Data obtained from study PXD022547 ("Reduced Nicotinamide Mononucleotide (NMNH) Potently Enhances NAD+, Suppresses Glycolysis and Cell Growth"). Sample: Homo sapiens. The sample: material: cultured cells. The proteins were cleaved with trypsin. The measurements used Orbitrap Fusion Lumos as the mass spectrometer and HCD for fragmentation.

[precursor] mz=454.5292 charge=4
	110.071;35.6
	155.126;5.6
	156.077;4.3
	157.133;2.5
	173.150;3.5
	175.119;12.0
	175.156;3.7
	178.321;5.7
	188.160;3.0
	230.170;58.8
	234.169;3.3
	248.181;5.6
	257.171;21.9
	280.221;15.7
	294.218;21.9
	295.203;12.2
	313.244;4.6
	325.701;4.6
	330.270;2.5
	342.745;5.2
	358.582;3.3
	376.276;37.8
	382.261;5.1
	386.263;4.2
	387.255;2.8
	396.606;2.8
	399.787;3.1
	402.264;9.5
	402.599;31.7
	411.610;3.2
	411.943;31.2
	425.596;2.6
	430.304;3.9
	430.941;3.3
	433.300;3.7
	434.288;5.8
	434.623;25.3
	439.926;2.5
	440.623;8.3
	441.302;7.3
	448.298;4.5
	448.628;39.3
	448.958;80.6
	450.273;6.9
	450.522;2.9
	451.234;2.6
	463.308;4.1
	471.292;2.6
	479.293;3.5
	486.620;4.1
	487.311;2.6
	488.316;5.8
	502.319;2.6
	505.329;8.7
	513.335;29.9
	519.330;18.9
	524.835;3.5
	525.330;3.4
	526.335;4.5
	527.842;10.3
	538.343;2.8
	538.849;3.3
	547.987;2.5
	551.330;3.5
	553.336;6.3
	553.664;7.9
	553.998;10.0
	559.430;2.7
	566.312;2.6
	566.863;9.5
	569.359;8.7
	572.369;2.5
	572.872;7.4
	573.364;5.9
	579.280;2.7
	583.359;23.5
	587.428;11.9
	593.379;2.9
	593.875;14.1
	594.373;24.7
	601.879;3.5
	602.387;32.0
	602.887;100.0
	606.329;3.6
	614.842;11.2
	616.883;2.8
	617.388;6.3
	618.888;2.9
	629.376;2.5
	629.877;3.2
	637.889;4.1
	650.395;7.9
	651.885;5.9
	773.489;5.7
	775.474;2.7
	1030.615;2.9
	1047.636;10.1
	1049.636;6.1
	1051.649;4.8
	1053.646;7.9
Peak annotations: cleaved tag (230.170), y1+ (376.276), Imm-H (110.071), y2+ (513.335), b6++ (583.359), y2++ (257.171), b1++ (294.218), b5++ (519.330), b1+ (587.428), y8++ (614.842), y3+ (650.395), precursor-NH3++++ (450.273), b7++ (651.885), b2++ (342.745), b3-H2O++ (382.261), y3++ (325.701), y8-NH3++ (606.329), precursor-NH3++++ M+1 (450.522), a1+ (559.430), internal PPQQ (451.234), y7++ (566.312)
Peptide call: [TMT6plex]-K[TMT6plex]PPQQQHHK[TMT6plex] [very high, 99%]
Mods: a TMT 6/10/11-plex tag on the N-terminus, a TMT 6/10/11-plex tag on K1 and a TMT 6/10/11-plex tag on K9
Chemical formula: C73[13C]12H138N21[15N]3O19
Monoisotopic mass: 1814.0884 Da
Matched intensity: 31%
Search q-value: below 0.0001
Observed mass: 1814.088 Da